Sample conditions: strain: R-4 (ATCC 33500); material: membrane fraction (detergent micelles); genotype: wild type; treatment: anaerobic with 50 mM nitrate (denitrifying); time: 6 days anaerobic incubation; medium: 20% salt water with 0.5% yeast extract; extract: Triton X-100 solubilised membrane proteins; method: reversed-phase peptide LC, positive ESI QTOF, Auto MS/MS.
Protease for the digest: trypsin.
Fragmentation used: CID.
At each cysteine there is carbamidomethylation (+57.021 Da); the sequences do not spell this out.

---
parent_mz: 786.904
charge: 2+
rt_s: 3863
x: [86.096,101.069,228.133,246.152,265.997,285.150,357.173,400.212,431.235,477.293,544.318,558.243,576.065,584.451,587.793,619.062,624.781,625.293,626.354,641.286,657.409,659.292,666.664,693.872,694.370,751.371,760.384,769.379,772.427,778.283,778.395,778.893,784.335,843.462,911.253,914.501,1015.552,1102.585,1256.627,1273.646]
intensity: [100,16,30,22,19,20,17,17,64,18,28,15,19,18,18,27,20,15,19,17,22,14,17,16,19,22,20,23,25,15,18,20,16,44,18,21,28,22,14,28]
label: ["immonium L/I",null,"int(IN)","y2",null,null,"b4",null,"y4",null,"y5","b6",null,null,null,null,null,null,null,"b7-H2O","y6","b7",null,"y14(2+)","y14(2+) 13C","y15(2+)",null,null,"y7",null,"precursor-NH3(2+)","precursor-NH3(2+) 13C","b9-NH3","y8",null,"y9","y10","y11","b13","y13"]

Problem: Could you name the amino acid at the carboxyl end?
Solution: R, that is, arginine.

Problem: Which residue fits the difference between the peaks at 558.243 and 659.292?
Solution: The step is 101.049; threonine (T) has residue mass 101.048 and matches it.

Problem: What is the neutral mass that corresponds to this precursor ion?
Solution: Evaluating 2 × (m/z − 1.00728) gives 1571.793 Da.

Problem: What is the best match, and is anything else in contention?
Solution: ADIGNSTAADIINAAR
P(correct): 0.99

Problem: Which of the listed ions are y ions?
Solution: y2, y4, y5, y6, y7, y8, y9, y10, y11, y13, y14 and y15.

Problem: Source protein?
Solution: DNA repair and recombination protein RadA (recA, I3R0U8), residues 43 to 58.